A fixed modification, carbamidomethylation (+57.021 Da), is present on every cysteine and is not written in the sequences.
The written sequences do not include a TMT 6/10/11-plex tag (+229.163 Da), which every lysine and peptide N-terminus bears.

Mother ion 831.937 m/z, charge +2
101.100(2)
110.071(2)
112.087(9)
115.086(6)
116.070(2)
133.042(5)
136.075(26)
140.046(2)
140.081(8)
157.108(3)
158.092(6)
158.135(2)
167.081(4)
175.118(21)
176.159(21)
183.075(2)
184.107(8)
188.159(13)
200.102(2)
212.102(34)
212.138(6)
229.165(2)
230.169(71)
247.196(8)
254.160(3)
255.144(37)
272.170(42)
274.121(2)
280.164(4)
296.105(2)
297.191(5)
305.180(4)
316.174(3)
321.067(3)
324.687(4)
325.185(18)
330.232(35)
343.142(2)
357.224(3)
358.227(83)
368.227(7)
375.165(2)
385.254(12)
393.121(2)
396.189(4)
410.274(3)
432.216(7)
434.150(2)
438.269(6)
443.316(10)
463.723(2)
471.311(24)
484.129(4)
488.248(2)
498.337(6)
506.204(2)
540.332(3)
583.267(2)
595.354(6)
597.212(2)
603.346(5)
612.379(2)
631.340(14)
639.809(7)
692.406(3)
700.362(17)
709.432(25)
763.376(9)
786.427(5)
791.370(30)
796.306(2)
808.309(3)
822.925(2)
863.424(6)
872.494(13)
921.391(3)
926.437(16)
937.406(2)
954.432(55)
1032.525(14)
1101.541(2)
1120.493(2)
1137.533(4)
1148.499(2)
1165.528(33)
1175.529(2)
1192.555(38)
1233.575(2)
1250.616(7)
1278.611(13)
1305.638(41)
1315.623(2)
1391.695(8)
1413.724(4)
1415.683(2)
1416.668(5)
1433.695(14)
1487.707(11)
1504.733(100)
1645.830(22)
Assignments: 175.118 y1, 272.170 y2, 385.254 y3, 498.337 y4, 612.379 y5, 709.432 y6, 872.494 y7, 1032.525 y8, 1192.555 y9, 1305.638 y10, 358.227 b1, 471.311 b2, 631.340 b3, 791.370 b4, 954.432 b5, 1165.528 b7, 1278.611 b8, 1391.695 b9, 157.108 y1-H2O, 158.092 y1-NH3, 254.160 y2-H2O, 255.144 y2-NH3, 368.227 y3-NH3, 595.354 y5-NH3, 692.406 y6-NH3, 1175.529 y9-NH3, 937.406 b5-NH3, 1148.499 b7-NH3, 330.232 a1, 443.316 a2, 603.346 a3, 763.376 a4, 926.437 a5, 1137.533 a7, 1250.616 a8, 822.925 precursor-H2O 2+, 184.107 internal PN-CO, 212.102 internal PN, 274.121 internal IC, 321.067 internal CC, 325.185 internal PNI, 375.165 internal YPN, 434.150 internal ICC, 438.269 internal PNIL, 484.129 internal CCY, 488.248 internal YPNI, 597.212 internal ICCY, 112.087 immonium R-NH3, 133.042 immonium C(cam), 136.075 immonium Y, 230.169 intact tag
Top hit: QICCYPNILPR
Confidence: confident
Other possibilities: none found
Formula: C70[13C]4H120N19[15N]O19S2; Calculated monoisotopic mass: 1661.8585 Da; Share of listed intensity explained: 71%; Bonds covered: 10 of 10; Protein match: Galaxin-like repeats domain-containing protein (NEMVEDRAFT_v1g153189, A8DV00); Precursor neutral mass: 1661.859 Da

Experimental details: The sample is from Nematostella vectensis. Recorded for this sample: material: decellularized mesoglea (extracellular matrix). Digestion was done with trypsin. The mass spectrometer used for acquisition was Q Exactive.